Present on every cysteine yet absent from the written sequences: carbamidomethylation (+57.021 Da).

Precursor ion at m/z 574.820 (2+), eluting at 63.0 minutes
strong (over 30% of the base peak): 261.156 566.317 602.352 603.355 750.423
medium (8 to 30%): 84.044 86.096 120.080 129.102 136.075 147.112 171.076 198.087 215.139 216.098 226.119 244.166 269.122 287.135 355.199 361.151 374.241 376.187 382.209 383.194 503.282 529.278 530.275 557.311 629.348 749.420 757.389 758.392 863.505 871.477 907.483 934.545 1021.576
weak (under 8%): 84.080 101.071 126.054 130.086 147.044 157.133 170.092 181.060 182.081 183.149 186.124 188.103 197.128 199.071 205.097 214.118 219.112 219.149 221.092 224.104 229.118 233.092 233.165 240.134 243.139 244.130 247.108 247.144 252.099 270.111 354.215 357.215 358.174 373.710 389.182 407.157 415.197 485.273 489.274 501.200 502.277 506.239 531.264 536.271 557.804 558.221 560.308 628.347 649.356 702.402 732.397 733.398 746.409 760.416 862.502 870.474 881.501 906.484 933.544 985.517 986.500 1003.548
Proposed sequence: QSALFVELNK
Match confidence: 99%
Modified residues: none
Molecular formula: C52H85N13O16
Calculated mass: 1147.6237 Da
Explained intensity: 44%
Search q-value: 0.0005
Residues whose order the peaks leave open: Q1-S2
Ion assignments:
  84.044 imm E-H2O
  84.080 imm K-NH3
  86.096 imm L/I
  101.071 a1
  120.080 imm F
  129.102 y1-H2O
  130.086 y1-NH3
  147.112 y1
  188.103 a2
  198.087 b2-H2O
  199.071 b2-NH3
  216.098 b2
  219.149 int. FV-CO
  229.118 int. VE
  244.130 y2-NH3
  247.144 int. FV
  261.156 y2
  269.122 b3-H2O
  270.111 b3-NH3
  287.135 b3
  357.215 y3-NH3
  358.174 int. FVE-H2O
  374.241 y3
  376.187 int. FVE
  382.209 b4-H2O
  383.194 b4-NH3
  485.273 y4-H2O
  489.274 int. LFVE
  502.277 y9-NH3++
  503.282 y4
  529.278 b5-H2O
  602.352 y5
  628.347 b6-H2O
  732.397 y6-NH3
  749.420 y6
  757.389 b7-H2O
  862.502 y7
  870.474 b8-H2O
  933.544 y8
  1003.548 y9-NH3

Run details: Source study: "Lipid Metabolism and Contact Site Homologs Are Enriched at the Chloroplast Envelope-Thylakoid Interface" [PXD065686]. The sample originates from Lathyrus oleraceus. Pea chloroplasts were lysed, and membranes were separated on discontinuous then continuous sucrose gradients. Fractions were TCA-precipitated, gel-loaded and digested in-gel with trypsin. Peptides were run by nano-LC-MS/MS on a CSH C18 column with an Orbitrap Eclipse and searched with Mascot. Experimental condition: material: chloroplast membrane fraction; extract: sucrose gradient membrane fraction, in-gel tryptic digest. Peptides were produced with trypsin as the protease. Note that the instrument was Orbitrap Eclipse.